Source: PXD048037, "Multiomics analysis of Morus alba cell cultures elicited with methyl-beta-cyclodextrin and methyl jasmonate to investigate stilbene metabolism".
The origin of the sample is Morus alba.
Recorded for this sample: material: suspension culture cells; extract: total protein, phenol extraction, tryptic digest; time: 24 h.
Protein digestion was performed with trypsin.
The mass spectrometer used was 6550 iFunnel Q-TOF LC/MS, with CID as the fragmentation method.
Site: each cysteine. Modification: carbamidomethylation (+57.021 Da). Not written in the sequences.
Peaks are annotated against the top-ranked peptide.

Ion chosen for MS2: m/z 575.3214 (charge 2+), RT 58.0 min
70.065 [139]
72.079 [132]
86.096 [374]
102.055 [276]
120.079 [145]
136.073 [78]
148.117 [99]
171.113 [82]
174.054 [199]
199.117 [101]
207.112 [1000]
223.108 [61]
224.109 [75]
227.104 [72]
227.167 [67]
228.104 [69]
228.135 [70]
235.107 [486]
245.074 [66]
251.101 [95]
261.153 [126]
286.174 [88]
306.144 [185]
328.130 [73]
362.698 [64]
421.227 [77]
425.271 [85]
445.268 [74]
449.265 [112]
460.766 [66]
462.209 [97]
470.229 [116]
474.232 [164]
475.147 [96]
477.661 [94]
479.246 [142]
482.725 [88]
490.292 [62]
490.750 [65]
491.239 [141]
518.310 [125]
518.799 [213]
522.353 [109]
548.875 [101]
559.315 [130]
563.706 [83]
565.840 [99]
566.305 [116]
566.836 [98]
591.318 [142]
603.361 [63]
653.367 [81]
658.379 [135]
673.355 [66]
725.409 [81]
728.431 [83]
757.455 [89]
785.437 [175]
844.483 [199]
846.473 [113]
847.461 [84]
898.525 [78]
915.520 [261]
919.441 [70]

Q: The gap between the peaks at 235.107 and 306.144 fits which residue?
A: For a gap of 71.037, the match is alanine (A), with residue mass 71.037.

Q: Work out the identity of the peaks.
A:
ion	m/z
V immonium	72.079
L/I immonium	86.096
F immonium	120.079
a2+	207.112
int LN	228.135
b2+	235.107
y2+	261.153
int SVV	286.174
b3+	306.144
y4+	445.268
y9-H2O++	449.265
b5-H2O+	474.232
y5+	559.315
p-H2O++	566.305
b6+	591.318
y6+	658.379
y7+	757.455
y8+	844.483
y9+	915.520

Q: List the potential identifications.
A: SFASVVNALNK
Probability: 99%

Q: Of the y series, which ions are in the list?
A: y2, y4, y5, y6, y7, y8 and y9.